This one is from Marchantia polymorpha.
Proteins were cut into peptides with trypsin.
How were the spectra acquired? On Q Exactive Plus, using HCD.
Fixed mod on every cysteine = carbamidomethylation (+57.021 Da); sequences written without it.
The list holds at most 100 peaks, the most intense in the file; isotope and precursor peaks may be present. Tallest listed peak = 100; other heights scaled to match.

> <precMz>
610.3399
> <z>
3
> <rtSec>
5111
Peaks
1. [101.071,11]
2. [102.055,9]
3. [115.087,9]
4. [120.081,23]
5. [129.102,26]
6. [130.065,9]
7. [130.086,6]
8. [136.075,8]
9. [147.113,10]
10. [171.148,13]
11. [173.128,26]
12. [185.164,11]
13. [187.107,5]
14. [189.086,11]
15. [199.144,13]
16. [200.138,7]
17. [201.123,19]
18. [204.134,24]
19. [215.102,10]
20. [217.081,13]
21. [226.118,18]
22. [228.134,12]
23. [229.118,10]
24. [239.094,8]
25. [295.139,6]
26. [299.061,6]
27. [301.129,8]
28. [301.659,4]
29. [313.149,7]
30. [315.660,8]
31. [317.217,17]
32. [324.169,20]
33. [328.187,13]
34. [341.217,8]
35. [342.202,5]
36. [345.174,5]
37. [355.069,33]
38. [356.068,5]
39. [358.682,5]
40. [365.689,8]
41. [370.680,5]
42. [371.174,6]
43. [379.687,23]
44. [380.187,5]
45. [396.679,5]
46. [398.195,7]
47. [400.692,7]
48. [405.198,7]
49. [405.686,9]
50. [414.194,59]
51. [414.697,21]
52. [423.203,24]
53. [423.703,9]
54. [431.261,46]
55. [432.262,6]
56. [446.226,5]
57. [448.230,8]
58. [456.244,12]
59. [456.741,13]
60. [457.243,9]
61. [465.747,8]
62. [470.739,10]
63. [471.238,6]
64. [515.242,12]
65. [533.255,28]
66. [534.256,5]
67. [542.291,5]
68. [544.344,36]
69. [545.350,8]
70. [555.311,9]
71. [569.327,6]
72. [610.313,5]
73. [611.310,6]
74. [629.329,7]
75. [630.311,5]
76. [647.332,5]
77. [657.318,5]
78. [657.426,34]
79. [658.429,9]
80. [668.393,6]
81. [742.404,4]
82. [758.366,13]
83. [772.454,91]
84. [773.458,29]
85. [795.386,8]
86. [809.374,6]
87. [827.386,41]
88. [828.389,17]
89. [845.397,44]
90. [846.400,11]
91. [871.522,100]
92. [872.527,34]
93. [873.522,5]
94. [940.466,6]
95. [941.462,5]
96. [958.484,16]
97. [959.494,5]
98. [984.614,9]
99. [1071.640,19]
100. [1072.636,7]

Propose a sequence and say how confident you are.
TDKTSPQSIVDLINLGK [99%]

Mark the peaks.
101.071: imm. Q
129.102: y1-H2O
130.086: y1-NH3
147.113: y1
173.128: internal SI-CO
187.107: y2-NH3
189.086: a2
200.138: internal IN-CO
201.123: internal SI
204.134: y2
215.102: b4-NH3^2
217.081: b2
226.118: internal PQ
228.134: internal IN
229.118: internal DL
295.139: internal SPQ-H2O
313.149: internal SPQ
315.660: b6^2
317.217: y3
328.187: internal IVD
341.217: internal LIN
342.202: internal DLI
345.174: b3
370.680: b7-H2O^2
371.174: b7-NH3^2
379.687: b7^2
380.187: b7^2+i
414.194: b8-H2O^2
414.697: b8-H2O^2+i
423.203: b8^2
423.703: b8^2+i
431.261: y4
432.262: y4+i
446.226: b4
456.244: internal DLIN
470.739: b9-H2O^2
471.238: b9-H2O^2+i
515.242: b5-H2O
533.255: b5
534.256: b5+i
544.344: y5
545.350: y5+i
630.311: b6
657.426: y6
658.429: y6+i
758.366: b7
772.454: y7
773.458: y7+i
827.386: b8-H2O
828.389: b8-H2O+i
845.397: b8
846.400: b8+i
871.522: y8
872.527: y8+i
873.522: y8+2i
940.466: b9-H2O
941.462: b9-H2O+i
958.484: b9
959.494: b9+i
984.614: y9
1071.640: y10
1072.636: y10+i